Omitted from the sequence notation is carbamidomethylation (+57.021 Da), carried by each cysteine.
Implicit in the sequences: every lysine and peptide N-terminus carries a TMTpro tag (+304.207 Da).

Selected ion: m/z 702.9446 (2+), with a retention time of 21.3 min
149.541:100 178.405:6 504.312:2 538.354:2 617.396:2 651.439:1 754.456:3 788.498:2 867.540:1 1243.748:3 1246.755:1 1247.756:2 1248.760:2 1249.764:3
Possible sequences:
1) GAAIHISK (0.90)
Chemical formula: C51[13C]14H111N13[15N]4O16 | Calculated monoisotopic mass: 1403.8746 Da | Error: +0.0 ppm | Bond coverage: 4 of 7 | Organism: Homo sapiens | Residues the ladder does not order: G1-A3, S7-K8
Peaks accounted for: y2 (538.354) | y3 (651.439) | y4 (788.498) | b3 (504.312) | b4 (617.396) | b5 (754.456) | b6 (867.540)

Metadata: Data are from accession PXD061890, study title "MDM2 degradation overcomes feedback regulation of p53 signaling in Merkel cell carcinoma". Biological source: Homo sapiens. Enzyme: trypsin. Acquired on Orbitrap Fusion Lumos with HCD.